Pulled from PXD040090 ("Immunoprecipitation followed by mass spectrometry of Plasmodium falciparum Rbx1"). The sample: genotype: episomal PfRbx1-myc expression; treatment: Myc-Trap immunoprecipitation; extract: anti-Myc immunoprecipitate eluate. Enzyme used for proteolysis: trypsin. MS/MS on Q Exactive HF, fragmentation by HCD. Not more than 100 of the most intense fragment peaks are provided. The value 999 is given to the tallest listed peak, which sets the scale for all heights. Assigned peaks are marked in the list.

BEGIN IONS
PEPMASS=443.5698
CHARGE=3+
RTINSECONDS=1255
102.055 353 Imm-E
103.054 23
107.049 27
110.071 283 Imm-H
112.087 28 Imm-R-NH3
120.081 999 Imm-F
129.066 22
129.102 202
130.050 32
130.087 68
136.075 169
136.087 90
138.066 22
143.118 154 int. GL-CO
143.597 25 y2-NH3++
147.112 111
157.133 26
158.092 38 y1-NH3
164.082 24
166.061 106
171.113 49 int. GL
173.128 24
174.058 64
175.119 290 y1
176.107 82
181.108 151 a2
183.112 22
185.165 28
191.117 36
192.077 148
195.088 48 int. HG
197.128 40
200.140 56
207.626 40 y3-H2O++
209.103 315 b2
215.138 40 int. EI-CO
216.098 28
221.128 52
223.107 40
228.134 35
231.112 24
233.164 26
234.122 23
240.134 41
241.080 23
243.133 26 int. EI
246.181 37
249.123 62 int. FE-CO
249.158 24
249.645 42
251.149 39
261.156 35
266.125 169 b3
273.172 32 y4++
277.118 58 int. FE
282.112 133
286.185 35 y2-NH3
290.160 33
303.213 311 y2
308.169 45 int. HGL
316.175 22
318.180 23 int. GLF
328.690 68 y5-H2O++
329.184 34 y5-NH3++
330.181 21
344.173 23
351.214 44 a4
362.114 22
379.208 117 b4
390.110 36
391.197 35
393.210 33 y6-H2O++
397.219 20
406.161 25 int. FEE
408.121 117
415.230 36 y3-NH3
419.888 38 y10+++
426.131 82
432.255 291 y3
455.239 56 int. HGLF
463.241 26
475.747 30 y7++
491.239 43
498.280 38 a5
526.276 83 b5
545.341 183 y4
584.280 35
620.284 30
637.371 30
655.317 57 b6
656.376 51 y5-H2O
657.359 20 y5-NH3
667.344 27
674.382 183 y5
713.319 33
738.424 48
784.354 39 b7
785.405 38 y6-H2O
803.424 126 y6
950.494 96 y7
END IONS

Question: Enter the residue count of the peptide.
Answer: 11 residues long.

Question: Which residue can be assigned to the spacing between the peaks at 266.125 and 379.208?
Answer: The match is leucine or isoleucine (L/I): gap 113.083, residue mass 113.084.

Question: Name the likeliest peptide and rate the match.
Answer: AHGLFEEIEKR
Assignment confidence: 99%